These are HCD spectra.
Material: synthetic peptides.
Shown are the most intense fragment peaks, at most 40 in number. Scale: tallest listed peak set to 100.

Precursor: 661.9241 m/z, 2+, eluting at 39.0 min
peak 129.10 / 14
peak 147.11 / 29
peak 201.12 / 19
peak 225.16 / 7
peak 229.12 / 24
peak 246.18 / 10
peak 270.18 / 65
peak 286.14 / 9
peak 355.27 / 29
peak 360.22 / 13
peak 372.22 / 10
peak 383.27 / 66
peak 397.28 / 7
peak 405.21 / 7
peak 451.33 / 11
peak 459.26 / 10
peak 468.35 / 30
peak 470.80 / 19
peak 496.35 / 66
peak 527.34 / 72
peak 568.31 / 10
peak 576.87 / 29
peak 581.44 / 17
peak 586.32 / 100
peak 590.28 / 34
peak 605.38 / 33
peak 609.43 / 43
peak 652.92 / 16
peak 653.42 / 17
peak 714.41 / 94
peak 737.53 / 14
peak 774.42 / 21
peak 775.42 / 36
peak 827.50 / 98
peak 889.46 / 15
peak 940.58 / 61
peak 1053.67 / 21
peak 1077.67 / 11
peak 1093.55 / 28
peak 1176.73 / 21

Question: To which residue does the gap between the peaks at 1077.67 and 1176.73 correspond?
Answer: The match is valine (V): gap 99.06, residue mass 99.07.

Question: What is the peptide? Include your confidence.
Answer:
1. LGVLLLKPENVK - 0.99

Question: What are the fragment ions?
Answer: 129.10 is y1-H2O; 147.11 is y1; 246.18 is y2; 270.18 is b3; 355.27 is a4; 360.22 is y3; 383.27 is b4; 468.35 is a5; 470.80 is y8(2+); 496.35 is b5; 527.34 is y9(2+); 568.31 is y5-H2O; 576.87 is y10(2+); 581.44 is a6; 586.32 is y5; 605.38 is y11(2+); 609.43 is b6; 652.92 is precursor-H2O(2+); 653.42 is precursor-NH3(2+); 714.41 is y6; 737.53 is b7; 827.50 is y7; 940.58 is y8; 1053.67 is y9; 1077.67 is b10; 1176.73 is b11

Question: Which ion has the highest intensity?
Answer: m/z 586.32 corresponds to y5, i.e. the last 5 residues (PENVK), charge 1+.

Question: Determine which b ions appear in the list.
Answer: b3, b4, b5, b6, b7, b10 and b11.

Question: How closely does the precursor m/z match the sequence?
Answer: Theoretical m/z = 661.9239, thus error = +0.2 ppm.